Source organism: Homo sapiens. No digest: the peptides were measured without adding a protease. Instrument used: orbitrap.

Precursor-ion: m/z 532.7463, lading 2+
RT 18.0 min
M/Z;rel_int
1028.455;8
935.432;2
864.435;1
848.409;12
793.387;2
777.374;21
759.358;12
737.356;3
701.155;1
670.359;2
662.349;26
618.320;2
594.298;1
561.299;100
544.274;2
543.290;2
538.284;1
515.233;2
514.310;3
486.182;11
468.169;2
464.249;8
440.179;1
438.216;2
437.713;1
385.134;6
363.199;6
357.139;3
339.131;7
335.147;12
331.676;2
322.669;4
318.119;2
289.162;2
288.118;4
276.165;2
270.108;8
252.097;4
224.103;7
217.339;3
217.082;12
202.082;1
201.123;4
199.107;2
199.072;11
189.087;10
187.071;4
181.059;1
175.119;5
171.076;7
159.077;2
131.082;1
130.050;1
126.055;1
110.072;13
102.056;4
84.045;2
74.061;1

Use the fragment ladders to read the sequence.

The precursor has m/z 532.7463 and charge 2+, which gives a neutral mass of 1063.478 Da.

Here is the y series, read from the C-terminus and starting from water plus a proton (19.018):
y1 175.119: +156.101 = R
y2 276.165: +101.046 = T
y3 363.199: +87.034 = S
y4 464.249: +101.050 = T
y5 561.299: +97.050 = P
y6 662.349: +101.050 = T
y7 777.374: +115.025 = D
y8 848.409: +71.035 = A
y9 935.432: +87.023 = S
From the last y ion to the intact peptide (MH+): 129.05 = E

b ladder as read from the N-terminus, with a proton (1.007) as the base:
b2 217.082: +216.075 = a gap that may be C + L/I, or D + T, or E + S (this step gives no order)
b3 288.118: +71.036 = A

It matches ESADTPTSTR, which is 1063.478 Da by calculation.

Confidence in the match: 99%
Fragment ions:
175.119,y(1)
276.165,y(2)
363.199,y(3)
464.249,y(4)
561.299,y(5)
662.349,y(6)
331.676,y(6)++
777.374,y(7)
848.409,y(8)
935.432,y(9)
217.082,b(2)
288.118,b(3)
543.290,y(5)-H2O
544.274,y(5)-NH3
322.669,y(6)-H2O++
759.358,y(7)-H2O
199.072,b(2)-H2O
270.108,b(3)-H2O
385.134,b(4)-H2O
486.182,b(5)-H2O
102.056,a(1)
189.087,a(2)
131.082,SA-CO internal
159.077,SA internal
187.071,AD internal
199.107,TP internal
74.061,T immonium
84.045,E-H2O immonium